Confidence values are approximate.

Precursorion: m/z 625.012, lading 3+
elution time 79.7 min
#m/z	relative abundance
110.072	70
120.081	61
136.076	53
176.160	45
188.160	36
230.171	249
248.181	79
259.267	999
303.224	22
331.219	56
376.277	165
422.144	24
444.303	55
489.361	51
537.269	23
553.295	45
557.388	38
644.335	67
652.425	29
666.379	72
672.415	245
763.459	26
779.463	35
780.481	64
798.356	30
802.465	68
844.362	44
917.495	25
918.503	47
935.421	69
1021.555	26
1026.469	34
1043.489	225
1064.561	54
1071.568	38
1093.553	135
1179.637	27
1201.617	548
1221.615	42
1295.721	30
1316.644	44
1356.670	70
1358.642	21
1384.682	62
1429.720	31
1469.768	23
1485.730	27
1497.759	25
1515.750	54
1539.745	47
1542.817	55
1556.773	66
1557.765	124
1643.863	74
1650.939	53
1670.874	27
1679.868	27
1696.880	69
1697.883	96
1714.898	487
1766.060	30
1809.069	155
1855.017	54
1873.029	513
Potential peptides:
- (tmt)-TLLDHFDQYIK(tmt) and a sodium ion in place of a proton (+21.982 Da), position not fixed by the fragments	high
Protein match: Lon protease 1 (lon1, P37945)
Residues: 131-141
Marked peaks:
y7: 1201.617
p: 1873.029
cleaved tag: 230.171
b4: 672.415
y1: 376.277
b7: 1093.553
imm. H: 110.072
y4: 780.481
b9: 1384.682
imm. F: 120.081
b1: 331.219
b2: 444.303
y10: 1542.817
y6: 1064.561
imm. Y: 136.076
y2: 489.361
y8: 1316.644
b8: 1221.615
b3: 557.388
y3: 652.425
y4-NH3: 763.459
b10: 1497.759
y5: 917.495
internal-HFD(na): 422.144
a10: 1469.768
a1: 303.224

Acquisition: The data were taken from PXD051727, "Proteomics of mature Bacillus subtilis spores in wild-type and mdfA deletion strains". Species sampled: Bacillus subtilis PY79. Sample details: strain: PY79; material: mature spores; extract: high pH reversed-phase peptide fraction; fraction: 5. Protein cleavage by trypsin. The spectra were recorded on Orbitrap Fusion.